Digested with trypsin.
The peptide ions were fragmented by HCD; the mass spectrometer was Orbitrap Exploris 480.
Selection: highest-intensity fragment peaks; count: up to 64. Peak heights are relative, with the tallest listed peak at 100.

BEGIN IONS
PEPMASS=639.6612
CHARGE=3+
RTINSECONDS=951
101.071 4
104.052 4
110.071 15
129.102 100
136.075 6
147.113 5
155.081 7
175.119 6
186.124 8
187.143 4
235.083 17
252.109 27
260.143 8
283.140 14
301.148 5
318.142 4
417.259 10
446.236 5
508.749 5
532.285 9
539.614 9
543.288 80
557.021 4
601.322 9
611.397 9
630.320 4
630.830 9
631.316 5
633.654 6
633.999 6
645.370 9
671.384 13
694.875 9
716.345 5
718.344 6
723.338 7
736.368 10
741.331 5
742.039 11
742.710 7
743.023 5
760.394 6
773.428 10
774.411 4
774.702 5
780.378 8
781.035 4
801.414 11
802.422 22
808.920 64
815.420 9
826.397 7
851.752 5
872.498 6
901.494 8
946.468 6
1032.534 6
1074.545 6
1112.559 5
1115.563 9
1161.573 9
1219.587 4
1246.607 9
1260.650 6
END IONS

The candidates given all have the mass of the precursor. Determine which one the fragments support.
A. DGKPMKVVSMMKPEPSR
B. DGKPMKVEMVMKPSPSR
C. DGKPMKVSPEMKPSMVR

B; DGKPMKVEMVMKPSPSR.

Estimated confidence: fairly high, 90%
Ions assigned: 543.288 (y5+), 808.920 (y14++), 802.422 (y7+), 283.140 (b3-H2O+), 671.384 (y6+), 539.614 (y14+++), 1115.563 (b10+), 601.322 (y16+++), 630.830 (y11++), 694.875 (y12++), 1246.607 (b11+), 1161.573 (y10+), 260.143 (internal MK), 186.124 (internal GK), 901.494 (y8+), 175.119 (y1+), 760.394 (y13++), 633.654 (prec-H2O+++), 1260.650 (y11+), 1032.534 (y9+), 716.345 (internal PMKVEM), 446.236 (y4+), 508.749 (b9++), 301.148 (b3+), 104.052 (immonium M)